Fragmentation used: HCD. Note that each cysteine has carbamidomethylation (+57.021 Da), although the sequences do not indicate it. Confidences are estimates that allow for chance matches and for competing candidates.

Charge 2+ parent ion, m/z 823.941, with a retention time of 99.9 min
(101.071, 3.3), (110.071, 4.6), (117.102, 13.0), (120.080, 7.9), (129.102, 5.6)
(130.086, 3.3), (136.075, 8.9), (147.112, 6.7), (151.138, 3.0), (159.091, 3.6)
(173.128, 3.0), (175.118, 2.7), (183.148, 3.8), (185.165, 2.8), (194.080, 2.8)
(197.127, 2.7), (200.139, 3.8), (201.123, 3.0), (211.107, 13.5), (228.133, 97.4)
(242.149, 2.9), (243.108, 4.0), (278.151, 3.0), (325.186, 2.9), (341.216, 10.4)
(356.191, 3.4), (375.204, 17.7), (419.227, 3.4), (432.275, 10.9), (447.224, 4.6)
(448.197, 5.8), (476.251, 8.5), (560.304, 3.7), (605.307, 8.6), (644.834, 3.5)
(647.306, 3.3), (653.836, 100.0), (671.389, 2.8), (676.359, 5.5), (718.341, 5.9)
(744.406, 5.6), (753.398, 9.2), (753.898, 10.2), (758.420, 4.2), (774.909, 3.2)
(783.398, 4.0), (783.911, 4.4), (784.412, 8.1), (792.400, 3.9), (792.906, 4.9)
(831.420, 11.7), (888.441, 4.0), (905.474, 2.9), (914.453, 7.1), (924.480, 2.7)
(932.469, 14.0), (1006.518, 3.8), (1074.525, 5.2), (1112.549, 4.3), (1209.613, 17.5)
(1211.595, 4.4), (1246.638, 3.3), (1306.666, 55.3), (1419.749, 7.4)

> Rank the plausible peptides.
1. VQIPPSTTYAITPMK (prob. 99%)

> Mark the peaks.
101.07 [Imm-Q] | 129.10 [y1-H2O] | 130.09 [y1-NH3] | 136.08 [Imm-Y] | 147.11 [y1] | 200.14 [a2] | 211.11 [b2-NH3] | 228.13 [b2] | 242.15 [QI internal] | 278.15 [y2] | 341.22 [b3] | 375.20 [y3] | 476.25 [y4] | 605.31 [y11++] | 644.83 [y12-H2O++] | 653.84 [y12++] | 924.48 [y8] | 1209.61 [y11] | 1306.67 [y12] | 1419.75 [y13]

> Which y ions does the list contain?
y1, y2, y3, y4, y8, y11, y12 and y13.

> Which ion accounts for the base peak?
m/z 653.836 corresponds to y12++, i.e. the last 12 residues (PPSTTYAITPMK), charge 2+.